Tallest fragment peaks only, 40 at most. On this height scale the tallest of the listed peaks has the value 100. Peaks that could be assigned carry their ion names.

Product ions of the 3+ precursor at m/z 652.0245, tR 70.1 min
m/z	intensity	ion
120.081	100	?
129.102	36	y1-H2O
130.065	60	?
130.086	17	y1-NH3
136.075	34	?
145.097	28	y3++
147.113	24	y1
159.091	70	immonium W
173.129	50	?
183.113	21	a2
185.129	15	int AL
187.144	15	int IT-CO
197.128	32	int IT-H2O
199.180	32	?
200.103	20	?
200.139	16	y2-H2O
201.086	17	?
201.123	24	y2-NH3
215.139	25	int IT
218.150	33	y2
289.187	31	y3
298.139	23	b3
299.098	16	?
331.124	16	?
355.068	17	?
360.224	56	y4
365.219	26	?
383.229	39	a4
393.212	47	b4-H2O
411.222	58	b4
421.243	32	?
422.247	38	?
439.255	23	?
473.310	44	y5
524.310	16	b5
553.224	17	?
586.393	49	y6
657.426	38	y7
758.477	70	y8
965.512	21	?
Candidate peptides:
#1 [-17.0265]-QVSLLGWSDGGITALIAAAK [secure, 99%]
Mods: cyclisation to pyroglutamate on the N-terminus
Theoretical neutral mass: 1953.0571 Da
Share of listed intensity explained: 61%
Bonds covered: 11 of 19
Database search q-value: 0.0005
From protein: Serine hydrolase BPHL (Bphl, Q8R164)
Protein's organism: Mus musculus
Stretches of unproven order: Q1-S3, G6-I12

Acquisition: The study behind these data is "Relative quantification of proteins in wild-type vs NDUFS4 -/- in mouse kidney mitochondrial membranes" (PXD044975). Sample origin: Mus musculus. Experimental condition: material: kidney mitochondrial membranes; genotype: wild type; health: healthy; time: age 4-5 weeks. The enzyme used for digestion was trypsin. The measurements used Q Exactive HF as the mass spectrometer and HCD for fragmentation.